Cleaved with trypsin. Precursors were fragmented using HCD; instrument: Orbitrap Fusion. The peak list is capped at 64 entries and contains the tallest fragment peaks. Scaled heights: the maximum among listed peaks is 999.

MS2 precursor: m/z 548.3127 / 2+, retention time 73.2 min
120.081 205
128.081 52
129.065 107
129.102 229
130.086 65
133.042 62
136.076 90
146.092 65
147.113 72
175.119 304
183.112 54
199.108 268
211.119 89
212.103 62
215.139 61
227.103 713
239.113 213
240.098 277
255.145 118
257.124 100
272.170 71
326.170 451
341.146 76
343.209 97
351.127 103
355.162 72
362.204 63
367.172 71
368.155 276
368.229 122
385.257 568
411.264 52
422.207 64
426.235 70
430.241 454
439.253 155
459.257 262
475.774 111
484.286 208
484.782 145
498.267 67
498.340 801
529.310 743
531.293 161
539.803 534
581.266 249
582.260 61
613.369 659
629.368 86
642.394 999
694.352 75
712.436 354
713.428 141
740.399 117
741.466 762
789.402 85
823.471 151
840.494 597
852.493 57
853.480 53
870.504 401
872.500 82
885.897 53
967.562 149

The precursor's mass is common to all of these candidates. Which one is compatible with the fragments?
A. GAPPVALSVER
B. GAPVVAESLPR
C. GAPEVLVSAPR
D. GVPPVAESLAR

GAPEVLVSAPR, choice C.

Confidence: high, 99%
Assigned peaks:
b2 129.065
y1 175.119
y2-NH3 255.145
y2 272.170
int PEV 326.170
y3 343.209
b4 355.162
y4 430.241
int PEVL 439.253
y9-NH3^2 475.774
y9^2 484.286
y5 529.310
precursor-NH3^2 539.803
y6 642.394
y7 741.466
y8-H2O 852.493
y8-NH3 853.480
y8 870.504
y9 967.562